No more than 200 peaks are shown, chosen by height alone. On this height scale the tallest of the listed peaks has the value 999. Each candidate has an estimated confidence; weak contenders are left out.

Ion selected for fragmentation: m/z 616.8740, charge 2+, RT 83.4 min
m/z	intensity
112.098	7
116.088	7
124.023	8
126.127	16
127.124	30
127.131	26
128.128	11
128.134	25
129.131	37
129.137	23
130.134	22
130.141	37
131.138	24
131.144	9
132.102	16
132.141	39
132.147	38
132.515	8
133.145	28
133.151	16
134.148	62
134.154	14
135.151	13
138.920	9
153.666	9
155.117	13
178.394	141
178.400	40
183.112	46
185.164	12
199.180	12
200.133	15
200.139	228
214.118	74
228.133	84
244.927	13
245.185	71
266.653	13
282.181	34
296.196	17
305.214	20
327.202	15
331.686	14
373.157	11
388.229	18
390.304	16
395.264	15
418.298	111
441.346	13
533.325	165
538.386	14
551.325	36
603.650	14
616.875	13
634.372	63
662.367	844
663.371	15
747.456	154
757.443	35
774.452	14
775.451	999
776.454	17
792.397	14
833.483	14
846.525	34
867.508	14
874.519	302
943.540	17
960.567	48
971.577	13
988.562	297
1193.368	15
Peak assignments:
m/z 126.127: tag reporter
m/z 127.124: tag reporter
m/z 127.131: tag reporter
m/z 128.128: tag reporter
m/z 128.134: tag reporter
m/z 129.131: tag reporter
m/z 129.137: tag reporter
m/z 130.134: tag reporter
m/z 130.141: tag reporter
m/z 131.138: tag reporter
m/z 131.144: tag reporter
m/z 132.141: tag reporter
m/z 132.147: tag reporter
m/z 133.145: tag reporter
m/z 133.151: tag reporter
m/z 134.148: tag reporter
m/z 134.154: tag reporter
m/z 135.151: tag reporter
m/z 200.139: NL-CO internal
m/z 214.118: VN internal
m/z 228.133: NL internal
m/z 245.185: y2
m/z 305.214: whole tag
m/z 327.202: LVN internal
m/z 390.304: a1
m/z 418.298: b1
m/z 533.325: b2
m/z 616.875: precursor 2+
m/z 634.372: a3
m/z 662.367: b3
m/z 663.371: b3 13C
m/z 747.456: a4
m/z 757.443: b4-H2O
m/z 775.451: b4
m/z 776.454: b4 13C
m/z 846.525: a5
m/z 874.519: b5
m/z 960.567: a6
m/z 988.562: b6
Rank 1: (+304.21)-LDELVNLL
Confidence in the match: 99%
Monoisotopic mass: 1231.7348 Da | Explained intensity: 86% | Backbone bonds with an ion: 6 of 7 | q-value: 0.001 | Protein match: Protein PET10 (PET10, P36139) | Protein positions: 84-91 | Species: Saccharomyces cerevisiae | Measured neutral mass: 1231.733 Da | Termini: one end was not made by the enzyme | Order not shown by the fragments: none

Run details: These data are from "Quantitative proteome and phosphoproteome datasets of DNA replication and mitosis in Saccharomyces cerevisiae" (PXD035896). Taxon: Saccharomyces cerevisiae. Conditions of this sample: strain: W303; material: cells; genotype: wild type; medium: YEPD (yeast extract, peptone, glucose); method: TMT isobaric labelling. Digestion enzyme: trypsin. Fragmentation was done with HCD.